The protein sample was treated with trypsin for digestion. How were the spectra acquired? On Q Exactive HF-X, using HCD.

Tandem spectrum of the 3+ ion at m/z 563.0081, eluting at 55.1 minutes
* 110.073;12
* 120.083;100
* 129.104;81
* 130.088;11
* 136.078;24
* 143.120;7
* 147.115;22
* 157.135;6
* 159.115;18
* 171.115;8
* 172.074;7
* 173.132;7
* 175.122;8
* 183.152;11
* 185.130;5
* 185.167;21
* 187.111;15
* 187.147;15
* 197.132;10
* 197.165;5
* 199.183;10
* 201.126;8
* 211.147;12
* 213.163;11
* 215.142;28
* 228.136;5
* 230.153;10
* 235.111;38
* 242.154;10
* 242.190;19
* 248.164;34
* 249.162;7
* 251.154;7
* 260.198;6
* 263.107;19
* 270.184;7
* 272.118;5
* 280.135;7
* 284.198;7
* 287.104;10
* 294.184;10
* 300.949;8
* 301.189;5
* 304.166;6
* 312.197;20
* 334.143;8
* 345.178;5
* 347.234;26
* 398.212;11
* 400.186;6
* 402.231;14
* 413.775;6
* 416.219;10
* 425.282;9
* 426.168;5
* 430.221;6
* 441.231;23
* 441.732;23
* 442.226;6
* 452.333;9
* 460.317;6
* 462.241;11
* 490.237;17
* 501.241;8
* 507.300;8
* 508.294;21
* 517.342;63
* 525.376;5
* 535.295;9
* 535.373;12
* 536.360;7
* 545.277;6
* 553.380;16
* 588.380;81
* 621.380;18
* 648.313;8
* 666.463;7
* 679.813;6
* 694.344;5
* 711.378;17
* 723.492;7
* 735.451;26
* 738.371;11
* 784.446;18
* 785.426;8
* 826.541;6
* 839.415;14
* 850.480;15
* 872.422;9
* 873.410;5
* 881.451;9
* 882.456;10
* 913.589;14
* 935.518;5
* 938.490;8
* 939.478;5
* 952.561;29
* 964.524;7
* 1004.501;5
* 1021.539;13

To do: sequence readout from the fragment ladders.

The precursor has m/z 563.0081 and charge 3+, which gives a neutral mass of 1686.002 Da.

y series from the C-terminal end, starting value H2O + H+ (19.018):
y1 147.115: +128.097 = K
y2 248.164: +101.049 = T
y3 347.234: +99.070 = V
y4 460.317: +113.083 = L/I
y5 517.342: +57.025 = G
y6 588.380: +71.038 = A
y7 735.451: +147.071 = F
y8 850.480: +115.029 = D
y9 964.524: +114.044 = N
y10 1021.539: +57.015 = G
Final y -> MH+: 665.47 = residues left unassigned

b ions in order from the N-terminus, measured from a proton (1.007):
b2 242.190: +241.183 = a gap, perhaps K + L/I
b4 452.333: +210.143 = a gap, perhaps L/I + P
b5 553.380: +101.047 = T
b6 666.463: +113.083 = L/I
b7 723.492: +57.029 = G
b9 952.561: +229.069 = a gap, perhaps D + N

Putting the steps together: <gap 241.183><gap 210.143>TLGNDFAGLVTK. This is not a full sequence. Any L could be I.

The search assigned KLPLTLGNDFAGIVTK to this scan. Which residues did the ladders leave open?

Gap 241.183 -> KL (241.179)
Gap 210.143 -> PL (210.137)
Total: 1685.972 Da calculated, 1686.002 Da from the precursor.

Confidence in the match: 0.99
Explained peaks:
ion	m/z
imm F	120.083
y1-H2O	129.104
y1-NH3	130.088
y1	147.115
y2-H2O	230.153
internal-AGI	242.154
b2	242.190
y2	248.164
internal-GIV	270.184
internal-GND	287.104
internal-PLT-H2O	294.184
internal-PLT	312.197
internal-DFA	334.143
y3	347.234
internal-LGND	400.186
internal-LPLT	425.282
b4	452.333
y4	460.317
y5	517.342
b5-H2O	535.373
b5	553.380
y6	588.380
b6	666.463
b7	723.492
y7	735.451
y8	850.480
b9	952.561
y9	964.524
y10	1021.539